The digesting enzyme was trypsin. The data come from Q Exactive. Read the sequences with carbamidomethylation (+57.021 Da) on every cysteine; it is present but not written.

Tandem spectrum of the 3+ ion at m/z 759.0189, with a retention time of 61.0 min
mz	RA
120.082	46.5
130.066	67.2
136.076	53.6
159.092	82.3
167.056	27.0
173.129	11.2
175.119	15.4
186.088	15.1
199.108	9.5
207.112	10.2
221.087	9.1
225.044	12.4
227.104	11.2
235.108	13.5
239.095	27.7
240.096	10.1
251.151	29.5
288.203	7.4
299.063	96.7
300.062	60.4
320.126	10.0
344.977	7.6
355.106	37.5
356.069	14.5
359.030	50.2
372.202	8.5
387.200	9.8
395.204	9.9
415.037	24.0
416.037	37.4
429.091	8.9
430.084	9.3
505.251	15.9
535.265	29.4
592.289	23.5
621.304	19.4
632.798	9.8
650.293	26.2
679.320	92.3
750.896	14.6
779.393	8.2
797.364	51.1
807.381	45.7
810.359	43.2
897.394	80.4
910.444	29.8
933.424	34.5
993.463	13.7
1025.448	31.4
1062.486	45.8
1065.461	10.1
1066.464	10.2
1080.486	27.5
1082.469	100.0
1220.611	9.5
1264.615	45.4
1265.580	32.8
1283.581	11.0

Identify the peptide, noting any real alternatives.
IHGSPEWWSIGQSMSSGCIR, probability 0.99

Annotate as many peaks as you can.
159.092 is imm W; 175.119 is y1; 186.088 is int. GQ; 199.108 is int. PE-CO; 227.104 is int. PE; 251.151 is b2; 288.203 is y2; 387.200 is int. WSI; 395.204 is b4; 505.251 is y4; 592.289 is y5; 621.304 is b6; 632.798 is y12-H2O++; 679.320 is y6; 807.381 is b7; 810.359 is y7; 897.394 is y8; 993.463 is b8; 1025.448 is y9; 1062.486 is b9-H2O; 1065.461 is y10-NH3; 1066.464 is y10-NH3 13C; 1080.486 is b9; 1082.469 is y10; 1265.580 is y12-NH3

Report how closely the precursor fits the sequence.
Computed m/z 759.0176, giving +1.7 ppm error.

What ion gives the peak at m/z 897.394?
m/z 897.394 = y8; the last 8 residues (SMSSGCIR), charge 1+.

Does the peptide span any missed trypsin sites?
No missed sites.